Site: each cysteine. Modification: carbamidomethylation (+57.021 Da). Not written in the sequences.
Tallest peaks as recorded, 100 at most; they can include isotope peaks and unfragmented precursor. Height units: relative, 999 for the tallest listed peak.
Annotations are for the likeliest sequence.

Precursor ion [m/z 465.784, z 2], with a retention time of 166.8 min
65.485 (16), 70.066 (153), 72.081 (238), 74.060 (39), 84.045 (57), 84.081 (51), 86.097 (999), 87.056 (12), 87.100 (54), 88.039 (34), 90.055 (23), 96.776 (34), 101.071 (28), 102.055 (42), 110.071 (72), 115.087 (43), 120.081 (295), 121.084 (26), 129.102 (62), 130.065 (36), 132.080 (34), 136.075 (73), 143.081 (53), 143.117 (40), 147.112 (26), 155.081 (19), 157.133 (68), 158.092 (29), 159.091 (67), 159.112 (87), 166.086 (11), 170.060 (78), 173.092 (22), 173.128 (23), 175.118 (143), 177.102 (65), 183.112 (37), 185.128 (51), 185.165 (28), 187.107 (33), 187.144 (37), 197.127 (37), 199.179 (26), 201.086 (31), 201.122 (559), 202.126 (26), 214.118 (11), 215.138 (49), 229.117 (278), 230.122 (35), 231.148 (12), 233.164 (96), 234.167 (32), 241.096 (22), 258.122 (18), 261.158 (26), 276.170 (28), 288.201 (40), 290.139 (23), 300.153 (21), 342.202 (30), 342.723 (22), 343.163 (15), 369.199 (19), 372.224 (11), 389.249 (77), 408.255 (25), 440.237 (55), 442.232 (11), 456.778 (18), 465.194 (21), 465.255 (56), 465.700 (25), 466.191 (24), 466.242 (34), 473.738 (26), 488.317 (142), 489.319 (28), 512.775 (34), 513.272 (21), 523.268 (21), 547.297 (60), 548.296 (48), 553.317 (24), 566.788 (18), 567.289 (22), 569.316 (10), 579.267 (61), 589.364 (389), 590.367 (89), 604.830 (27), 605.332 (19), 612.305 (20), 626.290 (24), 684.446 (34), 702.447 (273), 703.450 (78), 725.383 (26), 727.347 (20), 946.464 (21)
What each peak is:
* 175.12 = y1 +R
* 288.20 = y2 +L
* 389.25 = y3 +T
* 488.32 = y4 +V
* 589.36 = y5 +T
* 702.45 = y6 +L
* 229.12 = b2 +DL
* 342.20 = b3 +L
* 158.09 = y1-NH3
* 372.22 = y3-NH3
* 342.72 = y6-H2O++
* 88.04 = a1
* 201.12 = a2
* 456.78 = prec-H2O++
* 187.14 = int(LT-CO)
* 197.13 = int(LT-H2O)
* 215.14 = int(LT)
* 72.08 = immonium V
* 74.06 = immonium T
* 86.10 = immonium L/I
* 87.10 = immonium L/I isotope
* 202.13 = a2 isotope
* 230.12 = b2 isotope
* 489.32 = y4 isotope
* 590.37 = y5 isotope
* 703.45 = y6 isotope
Best match: DLLTVTLR
Match confidence: 0.99
Alternative assignments: nothing close
Modifications: none; Molecular formula: C41H75N11O13; Theoretical neutral mass: 929.5546 Da; Share of listed intensity explained: 56%

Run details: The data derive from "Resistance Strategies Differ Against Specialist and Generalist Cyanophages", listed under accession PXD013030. Sample details: organism: Synechococcus; treatment: cyanophage infection. Digestion enzyme: trypsin. Run on Q Exactive, fragmented with HCD.